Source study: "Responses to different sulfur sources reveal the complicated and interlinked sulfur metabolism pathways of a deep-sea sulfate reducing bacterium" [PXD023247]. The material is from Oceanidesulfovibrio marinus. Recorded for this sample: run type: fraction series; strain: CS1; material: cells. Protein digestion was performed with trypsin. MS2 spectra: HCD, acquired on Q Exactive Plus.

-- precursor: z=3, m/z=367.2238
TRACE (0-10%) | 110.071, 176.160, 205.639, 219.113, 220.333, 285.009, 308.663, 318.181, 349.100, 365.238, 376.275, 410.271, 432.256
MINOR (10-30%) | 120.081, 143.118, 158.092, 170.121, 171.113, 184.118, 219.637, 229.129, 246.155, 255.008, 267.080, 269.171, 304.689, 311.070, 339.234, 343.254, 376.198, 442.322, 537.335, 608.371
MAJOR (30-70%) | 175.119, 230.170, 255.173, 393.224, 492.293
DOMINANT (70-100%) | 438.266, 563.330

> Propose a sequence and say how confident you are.
[TMT6plex]-HAVAVFAR, probability 0.99

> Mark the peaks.
110.071 (imm(H)); 120.081 (imm(F)); 143.118 (internal AV-CO); 158.092 (y1-NH3); 171.113 (internal AV); 175.119 (y1); 184.118 (b1^2); 219.113 (internal FA); 219.637 (b2^2); 229.129 (y2-NH3); 230.170 (whole tag); 246.155 (y2); 269.171 (b3^2); 304.689 (b4^2); 318.181 (internal AVF); 339.234 (a1); 376.198 (y3-NH3); 393.224 (y3); 410.271 (a2); 438.266 (b2); 492.293 (y4); 537.335 (b3); 563.330 (y5); 608.371 (b4)

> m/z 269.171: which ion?
Ion: b3^2. m/z: 269.171. Corresponds to the first 3 residues (HAV), charge 2+.

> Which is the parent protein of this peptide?
MinD/ParA family protein (DQK91_19180, A0A6P1ZBG2), residues 180 to 187.

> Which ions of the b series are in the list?
b1, b2, b3 and b4.